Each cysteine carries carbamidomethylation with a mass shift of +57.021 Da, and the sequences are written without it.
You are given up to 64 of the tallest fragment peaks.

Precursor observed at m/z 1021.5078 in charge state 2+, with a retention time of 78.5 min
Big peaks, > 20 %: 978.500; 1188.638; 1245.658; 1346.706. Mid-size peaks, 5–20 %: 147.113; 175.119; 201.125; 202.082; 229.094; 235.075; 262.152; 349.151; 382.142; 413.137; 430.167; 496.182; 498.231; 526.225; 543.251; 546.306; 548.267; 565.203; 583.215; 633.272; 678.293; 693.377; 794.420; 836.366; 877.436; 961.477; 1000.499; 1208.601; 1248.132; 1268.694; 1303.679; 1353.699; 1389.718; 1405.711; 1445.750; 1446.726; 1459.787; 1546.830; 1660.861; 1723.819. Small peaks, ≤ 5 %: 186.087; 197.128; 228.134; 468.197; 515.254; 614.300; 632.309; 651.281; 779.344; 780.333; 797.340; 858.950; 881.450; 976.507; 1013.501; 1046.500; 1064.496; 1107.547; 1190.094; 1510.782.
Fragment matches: y1 (175.119) | internal SL (201.125) | internal NS (202.082) | internal NL (228.134) | b2 (235.075) | y2 (262.152) | internal SFN (349.151) | b3 (382.142) | b4 (496.182) | y5 (546.306) | b5-H2O (565.203) | b5 (583.215) | b6-H2O (678.293) | y6 (693.377) | b7-H2O (779.344) | b7-NH3 (780.333) | y7 (794.420) | b7 (797.340) | b8-H2O (836.366) | y8 (881.450) | y9-NH3 (961.477) | y9 (978.500) | b10-H2O (1046.500) | b10 (1064.496) | y11 (1188.638) | y12 (1245.658) | y13 (1346.706) | y14 (1459.787) | y15 (1546.830) | y16 (1660.861)
Suggested sequence: M[Oxidation]SFNSLTGPIPSTFGNLSR - very high
PTMs: oxidation on M1; Elemental formula: C89H140N24O29S; Calculated mass: 2040.9939 Da; Matched intensity: 71%; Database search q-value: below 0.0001; Protein: Hypothetical leucine rich repeat protein (Esi_0200_0010, D7FQH2); Position in protein: 81-99; Species: Ectocarpus siliculosus; Neutral mass: 2041.001 Da; Order not fixed by the main ion series: M1-S2, P9-I10, G15-L17

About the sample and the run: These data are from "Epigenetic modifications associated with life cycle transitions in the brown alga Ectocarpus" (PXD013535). The sample originates from Ectocarpus siliculosus. The sample: strain: Ec32; material: histones from isolated nuclei; extract: acid-extracted histones, SDS-PAGE gel band, protease digest. The peptides result from digestion with trypsin. Acquisition details: instrument Q Exactive HF-X, fragmentation HCD.